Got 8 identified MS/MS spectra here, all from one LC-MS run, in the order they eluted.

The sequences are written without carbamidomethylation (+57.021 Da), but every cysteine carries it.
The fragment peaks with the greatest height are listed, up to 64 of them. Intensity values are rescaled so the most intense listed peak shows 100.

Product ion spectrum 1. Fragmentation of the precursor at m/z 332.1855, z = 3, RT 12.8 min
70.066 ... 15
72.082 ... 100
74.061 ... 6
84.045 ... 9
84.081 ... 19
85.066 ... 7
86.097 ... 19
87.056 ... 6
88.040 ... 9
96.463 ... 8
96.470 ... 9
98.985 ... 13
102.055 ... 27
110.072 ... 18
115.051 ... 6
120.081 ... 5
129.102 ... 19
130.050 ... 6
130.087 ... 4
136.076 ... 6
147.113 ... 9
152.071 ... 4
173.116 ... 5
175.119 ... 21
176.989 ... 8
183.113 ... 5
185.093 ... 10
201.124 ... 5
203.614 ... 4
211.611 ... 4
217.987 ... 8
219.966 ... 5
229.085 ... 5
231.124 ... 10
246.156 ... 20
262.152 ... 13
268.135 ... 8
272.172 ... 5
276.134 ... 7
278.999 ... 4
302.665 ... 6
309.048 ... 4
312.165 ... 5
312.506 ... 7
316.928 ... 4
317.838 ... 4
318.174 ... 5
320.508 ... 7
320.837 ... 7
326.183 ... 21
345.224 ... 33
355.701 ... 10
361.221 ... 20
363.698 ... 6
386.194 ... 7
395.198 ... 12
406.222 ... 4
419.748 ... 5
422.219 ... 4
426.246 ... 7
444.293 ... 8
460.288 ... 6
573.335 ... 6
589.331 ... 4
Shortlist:
1) [+42.0106]-NKHEVVAR (prob. 0.85)
2) other (prob. 0.15)
Fragment ions: 72.082 is imm(V), 84.045 is imm(E-H2O), 84.081 is imm(K-NH3), 87.056 is imm(N), 102.055 is imm(E), 110.072 is imm(H), 173.116 is y3^2, 175.119 is y1, 211.611 is b3^2, 246.156 is y2, 276.134 is b4^2, 326.183 is parent-H2O^3, 345.224 is y3, 355.701 is y6^2, 419.748 is y7^2, 422.219 is b3, 444.293 is y4, 573.335 is y5

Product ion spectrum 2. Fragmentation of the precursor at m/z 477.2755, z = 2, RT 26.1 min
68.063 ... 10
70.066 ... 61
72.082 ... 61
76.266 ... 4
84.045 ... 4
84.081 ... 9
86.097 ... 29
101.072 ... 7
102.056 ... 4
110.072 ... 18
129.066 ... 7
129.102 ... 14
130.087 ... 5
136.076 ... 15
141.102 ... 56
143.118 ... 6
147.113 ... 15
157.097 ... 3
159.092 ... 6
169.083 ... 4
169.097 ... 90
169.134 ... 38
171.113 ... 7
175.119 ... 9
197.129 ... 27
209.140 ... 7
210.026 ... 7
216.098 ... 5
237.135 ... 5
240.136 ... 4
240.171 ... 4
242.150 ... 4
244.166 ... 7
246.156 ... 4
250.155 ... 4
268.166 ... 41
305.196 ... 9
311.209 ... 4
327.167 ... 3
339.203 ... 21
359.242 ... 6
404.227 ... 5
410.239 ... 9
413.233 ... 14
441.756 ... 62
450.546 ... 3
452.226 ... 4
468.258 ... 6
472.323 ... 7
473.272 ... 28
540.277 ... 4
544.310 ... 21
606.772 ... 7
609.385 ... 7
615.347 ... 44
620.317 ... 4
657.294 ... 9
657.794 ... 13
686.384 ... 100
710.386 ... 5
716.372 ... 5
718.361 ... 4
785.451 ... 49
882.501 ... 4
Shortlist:
1) APVAAAPSAAK (prob. 0.99)
Fragment ions: 70.066 is imm(P), 72.082 is imm(V), 84.081 is imm(K-NH3), 129.102 is y1-H2O, 130.087 is y1-NH3, 141.102 is a2, 143.118 is internal VA-CO, 147.113 is y1, 169.097 is b2, 169.134 is internal PV-CO, 171.113 is internal VA, 197.129 is internal PV, 240.136 is internal AAP, 240.171 is a3, 242.150 is internal VAA, 250.155 is b3-H2O, 268.166 is b3, 311.209 is a4, 327.167 is internal AAPS, 339.203 is b4, 410.239 is b5, 441.756 is y10^2, 473.272 is y5, 544.310 is y6, 615.347 is y7, 686.384 is y8, 785.451 is y9, 882.501 is y10

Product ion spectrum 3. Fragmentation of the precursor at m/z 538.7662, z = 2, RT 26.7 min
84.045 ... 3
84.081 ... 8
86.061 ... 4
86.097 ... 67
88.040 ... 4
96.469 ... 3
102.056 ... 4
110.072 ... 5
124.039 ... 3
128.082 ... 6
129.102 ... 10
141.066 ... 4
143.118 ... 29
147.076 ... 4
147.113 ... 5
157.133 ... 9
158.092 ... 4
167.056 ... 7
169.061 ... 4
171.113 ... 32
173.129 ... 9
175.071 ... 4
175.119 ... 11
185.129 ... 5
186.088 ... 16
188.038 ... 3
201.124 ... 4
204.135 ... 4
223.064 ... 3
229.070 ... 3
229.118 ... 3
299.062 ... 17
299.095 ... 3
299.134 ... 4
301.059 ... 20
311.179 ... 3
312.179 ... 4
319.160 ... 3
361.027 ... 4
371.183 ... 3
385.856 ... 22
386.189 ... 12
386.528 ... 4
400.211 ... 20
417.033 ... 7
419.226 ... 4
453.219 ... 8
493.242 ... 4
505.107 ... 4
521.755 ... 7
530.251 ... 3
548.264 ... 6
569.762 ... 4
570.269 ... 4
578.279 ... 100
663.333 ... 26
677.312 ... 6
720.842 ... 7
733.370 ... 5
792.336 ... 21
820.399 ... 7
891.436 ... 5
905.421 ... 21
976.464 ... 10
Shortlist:
1) VAIDEEGQSK picked at isotope +1 (prob. 0.90)
Fragment ions: 84.045 is imm(E-H2O), 84.081 is imm(K-NH3), 86.097 is imm(L/I), 88.040 is imm(D), 102.056 is imm(E), 129.102 is y1-H2O, 143.118 is a2, 147.113 is y1, 171.113 is b2, 419.226 is y4, 453.219 is y8^2, 548.264 is y5, 677.312 is y6, 792.336 is y7, 905.421 is y8, 976.464 is y9

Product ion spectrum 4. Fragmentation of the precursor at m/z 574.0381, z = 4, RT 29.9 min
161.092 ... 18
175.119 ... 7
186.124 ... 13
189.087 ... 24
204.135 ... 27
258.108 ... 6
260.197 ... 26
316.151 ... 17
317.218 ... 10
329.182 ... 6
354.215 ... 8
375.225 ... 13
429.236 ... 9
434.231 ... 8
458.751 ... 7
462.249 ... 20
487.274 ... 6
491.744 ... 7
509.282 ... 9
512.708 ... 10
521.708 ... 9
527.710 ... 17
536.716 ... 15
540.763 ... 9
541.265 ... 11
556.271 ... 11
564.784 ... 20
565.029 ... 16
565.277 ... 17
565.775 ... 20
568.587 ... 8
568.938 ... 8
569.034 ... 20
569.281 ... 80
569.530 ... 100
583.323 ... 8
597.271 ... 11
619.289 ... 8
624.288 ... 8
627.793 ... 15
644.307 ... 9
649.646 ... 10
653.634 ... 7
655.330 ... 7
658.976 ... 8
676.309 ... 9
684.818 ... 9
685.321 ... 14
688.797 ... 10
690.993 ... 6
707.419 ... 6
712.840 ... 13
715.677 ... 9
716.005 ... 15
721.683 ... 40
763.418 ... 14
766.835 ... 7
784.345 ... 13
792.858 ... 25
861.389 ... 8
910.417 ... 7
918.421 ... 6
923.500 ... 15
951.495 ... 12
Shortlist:
1) KGSIALHCDGTNNPDKEHIGK picked at isotope +2 (prob. 0.99)
Fragment ions: 186.124 is b2, 204.135 is y2, 317.218 is y3, 329.182 is internal GSIA, 354.215 is b7^2, 434.231 is b8^2, 462.249 is y8^2, 491.744 is b9^2, 569.034 is parent-H2O^4, 569.281 is parent-NH3^4, 569.530 is parent-NH3^4 M+1, 583.323 is y5, 619.289 is b12-NH3^2, 627.793 is b12^2, 655.330 is y12^2, 658.976 is b18^3, 676.309 is b13-NH3^2, 684.818 is b13^2, 685.321 is b13^2 M+1, 707.419 is b7, 712.840 is y13^2, 715.677 is b20^3, 716.005 is b20^3 M+1, 721.683 is y20^3, 784.345 is y14-NH3^2, 792.858 is y14^2, 861.389 is y15^2, 910.417 is b17-H2O^2, 923.500 is y8

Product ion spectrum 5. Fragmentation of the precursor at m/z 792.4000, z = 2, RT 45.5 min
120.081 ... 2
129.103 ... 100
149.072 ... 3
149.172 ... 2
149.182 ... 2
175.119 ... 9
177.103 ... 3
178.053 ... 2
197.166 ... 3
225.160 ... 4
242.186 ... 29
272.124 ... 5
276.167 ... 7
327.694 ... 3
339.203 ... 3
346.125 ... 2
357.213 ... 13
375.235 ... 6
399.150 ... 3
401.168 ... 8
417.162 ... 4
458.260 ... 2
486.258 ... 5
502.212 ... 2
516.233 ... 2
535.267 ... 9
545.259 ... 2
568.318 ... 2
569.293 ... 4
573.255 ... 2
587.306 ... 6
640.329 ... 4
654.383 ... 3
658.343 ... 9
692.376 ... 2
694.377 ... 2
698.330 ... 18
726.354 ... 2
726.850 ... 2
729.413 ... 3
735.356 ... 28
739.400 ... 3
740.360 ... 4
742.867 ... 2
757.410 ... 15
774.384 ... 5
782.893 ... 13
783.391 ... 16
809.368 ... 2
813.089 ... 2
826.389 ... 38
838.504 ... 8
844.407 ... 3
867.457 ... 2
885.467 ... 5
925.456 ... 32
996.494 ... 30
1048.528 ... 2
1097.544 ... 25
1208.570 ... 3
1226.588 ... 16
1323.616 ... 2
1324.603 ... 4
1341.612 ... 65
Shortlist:
1) LKDETAVQYCVTR picked at isotope +1 (prob. 0.99)
Fragment ions: 175.119 is y1, 225.160 is b2-NH3, 242.186 is b2, 276.167 is y2, 339.203 is b3-H2O, 346.125 is internal DET, 357.213 is b3, 375.235 is y3, 417.162 is internal DETA, 458.260 is a4, 486.258 is b4, 535.267 is y4, 569.293 is b5-H2O, 587.306 is b5, 640.329 is b6-H2O, 658.343 is b6, 698.330 is y5, 726.354 is y12-H2O^2, 726.850 is y12-NH3^2, 729.413 is a7, 735.356 is y12^2, 739.400 is b7-H2O, 757.410 is b7, 782.893 is parent-H2O^2, 783.391 is parent-NH3^2, 809.368 is y6-NH3, 826.389 is y6, 867.457 is b8-H2O, 885.467 is b8, 925.456 is y7, 996.494 is y8, 1048.528 is b9, 1097.544 is y9, 1208.570 is b10, 1226.588 is y10, 1341.612 is y11

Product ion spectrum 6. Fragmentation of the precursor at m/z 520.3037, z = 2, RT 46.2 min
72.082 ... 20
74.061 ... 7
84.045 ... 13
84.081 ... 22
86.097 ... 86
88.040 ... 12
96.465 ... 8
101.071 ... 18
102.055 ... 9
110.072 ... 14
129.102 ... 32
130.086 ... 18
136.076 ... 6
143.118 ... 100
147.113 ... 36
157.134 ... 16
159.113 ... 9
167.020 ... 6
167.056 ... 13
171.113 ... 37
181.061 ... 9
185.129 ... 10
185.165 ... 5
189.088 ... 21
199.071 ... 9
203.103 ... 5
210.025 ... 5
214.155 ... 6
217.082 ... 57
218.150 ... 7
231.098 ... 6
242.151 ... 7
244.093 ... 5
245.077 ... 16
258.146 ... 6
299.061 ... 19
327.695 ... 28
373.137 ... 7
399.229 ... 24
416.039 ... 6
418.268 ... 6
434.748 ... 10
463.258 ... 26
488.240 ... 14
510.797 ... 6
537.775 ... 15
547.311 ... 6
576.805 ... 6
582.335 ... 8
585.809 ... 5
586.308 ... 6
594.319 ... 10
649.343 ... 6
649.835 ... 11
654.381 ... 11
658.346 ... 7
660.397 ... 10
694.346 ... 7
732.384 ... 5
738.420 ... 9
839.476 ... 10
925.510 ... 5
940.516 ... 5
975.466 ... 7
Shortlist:
1) LGAHLELGTK picked at isotope +1 (prob. 0.99)
Fragment ions: 74.061 is imm(T), 84.045 is imm(E-H2O), 84.081 is imm(K-NH3), 86.097 is imm(L/I), 102.055 is imm(E), 110.072 is imm(H), 129.102 is y1-H2O, 130.086 is y1-NH3, 143.118 is a2, 147.113 is y1, 171.113 is b2, 214.155 is a3, 242.151 is b3, 399.229 is y7^2, 418.268 is y4, 434.748 is y8^2, 463.258 is y9^2, 510.797 is parent-H2O^2, 547.311 is y5, 660.397 is y6, 925.510 is y9

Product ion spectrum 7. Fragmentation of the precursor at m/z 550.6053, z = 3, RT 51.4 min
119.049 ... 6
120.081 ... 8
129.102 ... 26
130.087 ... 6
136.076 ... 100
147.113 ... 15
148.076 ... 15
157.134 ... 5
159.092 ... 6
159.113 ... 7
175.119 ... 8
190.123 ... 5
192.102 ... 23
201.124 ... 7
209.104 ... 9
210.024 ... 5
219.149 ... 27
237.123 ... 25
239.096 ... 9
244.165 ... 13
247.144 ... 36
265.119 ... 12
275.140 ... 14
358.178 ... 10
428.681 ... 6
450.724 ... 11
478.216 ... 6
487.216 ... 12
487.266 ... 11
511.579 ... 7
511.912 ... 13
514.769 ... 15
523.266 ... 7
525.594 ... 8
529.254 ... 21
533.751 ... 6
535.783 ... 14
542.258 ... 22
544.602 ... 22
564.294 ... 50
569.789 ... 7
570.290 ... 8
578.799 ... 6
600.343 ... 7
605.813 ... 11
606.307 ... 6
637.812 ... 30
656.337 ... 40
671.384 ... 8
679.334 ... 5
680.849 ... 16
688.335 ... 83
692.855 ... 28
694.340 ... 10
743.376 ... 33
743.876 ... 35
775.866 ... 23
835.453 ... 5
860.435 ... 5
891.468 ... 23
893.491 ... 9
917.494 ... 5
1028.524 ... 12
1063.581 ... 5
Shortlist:
1) YTDIQHGYAITNPR picked at isotope +1 (prob. 0.90)
Fragment ions: 136.076 is imm(Y), 175.119 is y1, 237.123 is a2, 265.119 is b2, 487.266 is y4, 514.769 is y9^2, 544.602 is parent-NH3^3, 569.789 is y10-H2O^2, 570.290 is y10-NH3^2, 578.799 is y10^2, 600.343 is y5, 671.384 is y6, 692.855 is y12^2, 743.376 is y13^2, 743.876 is y13^2 M+1, 891.468 is y8, 1028.524 is y9

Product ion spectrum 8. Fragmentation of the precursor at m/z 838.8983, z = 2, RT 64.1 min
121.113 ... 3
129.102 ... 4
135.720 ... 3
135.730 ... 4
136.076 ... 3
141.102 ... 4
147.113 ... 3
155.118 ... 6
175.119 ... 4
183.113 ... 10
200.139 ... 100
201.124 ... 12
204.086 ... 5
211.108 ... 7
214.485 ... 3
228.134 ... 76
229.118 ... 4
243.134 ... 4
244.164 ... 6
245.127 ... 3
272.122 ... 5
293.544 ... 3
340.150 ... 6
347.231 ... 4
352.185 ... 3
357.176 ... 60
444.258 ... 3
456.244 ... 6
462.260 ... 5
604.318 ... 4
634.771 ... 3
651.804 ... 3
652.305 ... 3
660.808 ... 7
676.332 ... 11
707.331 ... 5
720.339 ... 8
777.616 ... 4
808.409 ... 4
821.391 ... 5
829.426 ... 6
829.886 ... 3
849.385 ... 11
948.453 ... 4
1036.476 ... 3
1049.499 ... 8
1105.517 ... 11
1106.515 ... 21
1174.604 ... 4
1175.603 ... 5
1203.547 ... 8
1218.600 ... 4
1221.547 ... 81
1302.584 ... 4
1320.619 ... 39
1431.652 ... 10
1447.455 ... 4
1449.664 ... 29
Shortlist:
1) NIEVN[+0.9840]GTVEEEDSLK (prob. 0.99)
Fragment ions: 129.102 is y1-H2O, 147.113 is y1, 183.113 is internal TV-H2O, 200.139 is a2, 201.124 is internal TV, 211.108 is b2-NH3, 228.134 is b2, 229.118 is internal EV, 243.134 is internal IE, 272.122 is internal VN[+0.9840]G, 340.150 is b3-NH3, 347.231 is y3, 357.176 is b3, 456.244 is b4, 462.260 is y4, 651.804 is y12-H2O^2, 652.305 is y12-NH3^2, 660.808 is y12^2, 720.339 is y6, 829.886 is parent-H2O^2, 849.385 is y7, 948.453 is y8, 1049.499 is y9, 1106.515 is y10, 1203.547 is y11-H2O, 1221.547 is y11, 1320.619 is y12, 1431.652 is y13-H2O, 1449.664 is y13

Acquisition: Species in the dataset: Caenorhabditis briggsae and Pristionchus pacificus. Gravid adult lysate immunoprecipitation; short SDS-PAGE run, in-gel trypsin digestion, StageTip desalting; nano-LC C18 94 min gradient on Q Exactive Plus, top 10 data-dependent acquisition, label-free quantification with MaxQuant. Sample conditions: material: whole animals (gravid adults); genotype: wild type; treatment: IgG control (rabbit IgG); time: adult; extract: immunoprecipitation. Proteolytic enzyme: trypsin. Tandem mass spectra were obtained on Q Exactive Plus by means of HCD fragmentation.